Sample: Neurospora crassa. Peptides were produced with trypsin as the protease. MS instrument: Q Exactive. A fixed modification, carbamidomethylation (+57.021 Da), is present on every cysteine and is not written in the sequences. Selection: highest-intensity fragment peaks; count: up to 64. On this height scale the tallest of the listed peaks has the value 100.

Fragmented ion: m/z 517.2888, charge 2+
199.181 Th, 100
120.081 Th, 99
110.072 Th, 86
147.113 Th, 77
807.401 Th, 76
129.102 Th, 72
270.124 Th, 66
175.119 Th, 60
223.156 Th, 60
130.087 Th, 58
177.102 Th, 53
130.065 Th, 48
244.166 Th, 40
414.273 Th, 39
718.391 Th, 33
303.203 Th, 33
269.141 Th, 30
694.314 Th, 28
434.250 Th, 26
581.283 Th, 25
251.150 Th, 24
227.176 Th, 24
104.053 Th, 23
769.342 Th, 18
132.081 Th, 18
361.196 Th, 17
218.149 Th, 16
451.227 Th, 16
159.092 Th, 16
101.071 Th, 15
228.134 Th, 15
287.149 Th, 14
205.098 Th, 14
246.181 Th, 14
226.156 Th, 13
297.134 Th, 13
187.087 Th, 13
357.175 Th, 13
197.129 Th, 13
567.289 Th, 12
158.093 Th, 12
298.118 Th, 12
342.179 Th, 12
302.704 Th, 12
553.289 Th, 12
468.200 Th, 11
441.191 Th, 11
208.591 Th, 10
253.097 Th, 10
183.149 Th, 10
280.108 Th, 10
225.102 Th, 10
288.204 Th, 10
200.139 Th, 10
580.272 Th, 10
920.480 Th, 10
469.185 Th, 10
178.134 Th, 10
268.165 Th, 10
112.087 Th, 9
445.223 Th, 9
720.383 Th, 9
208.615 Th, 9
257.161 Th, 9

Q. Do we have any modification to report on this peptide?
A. No.

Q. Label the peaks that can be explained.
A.
- imm(R-NH3), 112.087
- imm(F), 120.081
- y1-NH3, 158.093
- y1, 175.119
- a2, 199.181
- b2, 227.176
- int. LNE, 357.175
- y3, 451.227
- y4, 580.272
- y5, 694.314
- y6, 807.401
- y7, 920.480

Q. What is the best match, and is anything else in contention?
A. IILNEFER (0.99)

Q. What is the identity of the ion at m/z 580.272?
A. What appears at m/z 580.272 is y4, namely the last 4 residues (EFER), charge 1+.

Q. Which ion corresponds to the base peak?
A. The identity of the m/z 199.181 peak is a2: the first 2 residues (II), charge 1+, minus CO.